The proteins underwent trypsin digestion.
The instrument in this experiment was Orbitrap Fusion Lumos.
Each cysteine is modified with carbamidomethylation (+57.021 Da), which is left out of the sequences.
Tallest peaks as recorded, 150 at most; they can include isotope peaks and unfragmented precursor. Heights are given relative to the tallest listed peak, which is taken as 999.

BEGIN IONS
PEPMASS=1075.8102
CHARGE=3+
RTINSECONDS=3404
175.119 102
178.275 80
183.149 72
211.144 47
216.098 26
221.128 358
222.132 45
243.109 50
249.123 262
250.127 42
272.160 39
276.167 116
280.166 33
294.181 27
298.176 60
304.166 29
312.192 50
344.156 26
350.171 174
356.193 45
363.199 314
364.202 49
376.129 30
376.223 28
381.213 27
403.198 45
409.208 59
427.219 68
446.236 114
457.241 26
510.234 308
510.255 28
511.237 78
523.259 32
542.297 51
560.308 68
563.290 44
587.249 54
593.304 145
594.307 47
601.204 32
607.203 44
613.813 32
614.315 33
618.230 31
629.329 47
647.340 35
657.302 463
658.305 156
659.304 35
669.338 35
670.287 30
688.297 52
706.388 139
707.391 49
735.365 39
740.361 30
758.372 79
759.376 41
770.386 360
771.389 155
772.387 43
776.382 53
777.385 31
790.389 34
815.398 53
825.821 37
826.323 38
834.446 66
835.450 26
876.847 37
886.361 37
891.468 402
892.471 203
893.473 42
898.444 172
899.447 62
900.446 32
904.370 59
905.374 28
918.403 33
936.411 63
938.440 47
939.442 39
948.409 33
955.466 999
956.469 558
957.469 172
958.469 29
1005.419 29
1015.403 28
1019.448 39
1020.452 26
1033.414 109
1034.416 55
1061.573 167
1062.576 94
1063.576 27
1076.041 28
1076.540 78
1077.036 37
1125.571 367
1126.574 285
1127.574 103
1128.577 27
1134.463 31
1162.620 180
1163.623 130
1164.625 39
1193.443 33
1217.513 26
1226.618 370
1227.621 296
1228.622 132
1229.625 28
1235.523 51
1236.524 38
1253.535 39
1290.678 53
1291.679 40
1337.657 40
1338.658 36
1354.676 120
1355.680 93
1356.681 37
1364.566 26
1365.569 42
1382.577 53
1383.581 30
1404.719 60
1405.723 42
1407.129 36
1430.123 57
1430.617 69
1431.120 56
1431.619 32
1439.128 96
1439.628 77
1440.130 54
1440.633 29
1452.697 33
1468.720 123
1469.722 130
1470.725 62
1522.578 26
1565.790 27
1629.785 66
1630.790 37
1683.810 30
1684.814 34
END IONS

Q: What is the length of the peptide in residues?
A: It contains 27 residues.

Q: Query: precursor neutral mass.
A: Applying (m/z − 1.00728) × 3 yields 3224.409 Da.

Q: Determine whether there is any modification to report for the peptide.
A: The answer is yes: acetylation on K19 and oxidation on M24.

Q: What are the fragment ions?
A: 955.47 [y8+], 956.47 [y8+ M+1], 657.30 [y5+], 891.47 [y8-CH4SO+], 1226.62 [y10+], 1125.57 [y9+], 770.39 [y6+], 221.13 [a2+], 363.20 [y3+], 510.23 [y4+], 1227.62 [y10+ M+1], 1126.57 [y9+ M+1], 249.12 [b2+], 892.47 [y8-CH4SO+ M+1], 1162.62 [y10-CH4SO+], 350.17 [b3+], 898.44 [y7+], 957.47 [y8+ M+2], 1061.57 [y9-CH4SO+], 658.31 [y5+ M+1], 771.39 [y6+ M+1], 593.30 [y5-CH4SO+], 706.39 [y6-CH4SO+], 1228.62 [y10+ M+2], 1469.72 [y12+ M+1], 1163.62 [y10-CH4SO+ M+1], 1468.72 [y12+], 1354.68 [y11+], 276.17 [y2+], 446.24 [y4-CH4SO+], 1127.57 [y9+ M+2], 175.12 [y1+], 1062.58 [y9-CH4SO+ M+1], 1355.68 [y11+ M+1], 758.37 [b7-H2O+], 511.24 [y4+ M+1], 183.15 [int. PL-CO], 1430.62 [y24-NH3++ M+1], 427.22 [int. PLSE], 560.31 [b5+], 834.45 [y7-CH4SO+], 936.41 [b8+], 1470.73 [y12+ M+2], 899.45 [y7+ M+1], 298.18 [int. PLS], 1404.72 [y12-CH4SO+], 1430.12 [y24-NH3++], 1431.12 [y24-NH3++ M+2], 587.25 [int. PLSEC], 1290.68 [y11-CH4SO+], 1382.58 [b12+], 776.38 [b7+], 688.30 [int. PLSECT], 1235.52 [b11-H2O+], 542.30 [b5-H2O+], 243.11 [int. QN], 312.19 [int. TPL], 364.20 [y3+ M+1], 707.39 [y6-CH4SO+ M+1], 594.31 [y5-CH4SO+ M+1], 629.33 [b6-H2O+], 938.44 [y8-NH3+], 211.14 [int. PL], 356.19 [int. K[Acetyl]GQ], 222.13 [a2+ M+1], 563.29 [y9++], 772.39 [y6+ M+2], 893.47 [y8-CH4SO+ M+2], 1405.72 [y12-CH4SO+ M+1], 1365.57 [b12-H2O+ M+1], 250.13 [b2+ M+1], 759.38 [b7-H2O+ M+1], 1291.68 [y11-CH4SO+ M+1], 1337.66 [y11-NH3+], 1019.45 [b9-H2O+], 1164.63 [y10-CH4SO+ M+2], 939.44 [y8-NH3+ M+1], 1253.54 [b11+], 272.16 [int. TK[Acetyl]], 1236.52 [b11-H2O+ M+1], 1356.68 [y11+ M+2], 1338.66 [y11-NH3+ M+1], 659.30 [y5+ M+2], 647.34 [b6+], 1684.81 [y14+ M+1], 918.40 [b8-H2O+], 280.17 [int. PLS-H2O], 614.32 [y10++ M+1], 1431.62 [y24-NH3++ M+3], 900.45 [y7+ M+2], 613.81 [y10++], 777.39 [b7+ M+1], 376.13 [int. CSQ], 1383.58 [b12+ M+1], 1683.81 [y14+], 958.47 [y8+ M+3], 1229.63 [y10+ M+3], 1063.58 [y9-CH4SO+ M+2], 294.18 [int. TPL-H2O], 1128.58 [y9+ M+3], 1364.57 [b12-H2O+], 1020.45 [b9-H2O+ M+1], 344.16 [int. NQT], 835.45 [y7-CH4SO+ M+1], 216.10 [int. SQ], 457.24 [int. QTK[Acetyl]G]

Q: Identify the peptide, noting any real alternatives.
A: TFTPLSECTSEECSQNQTK[Acetyl]GQLFM[Oxidation]STR
ID confidence: probable

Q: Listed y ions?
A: y1, y2, y3, y4, y5, y6, y7, y8, y9, y10, y11, y12 and y14.

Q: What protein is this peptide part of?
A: DNA replication licensing factor MCM7 (MCM7, P38132), residues 277 to 303.

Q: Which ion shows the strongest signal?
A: What appears at m/z 955.466 is y8+, namely the last 8 residues (GQLFMSTR), charge 1+.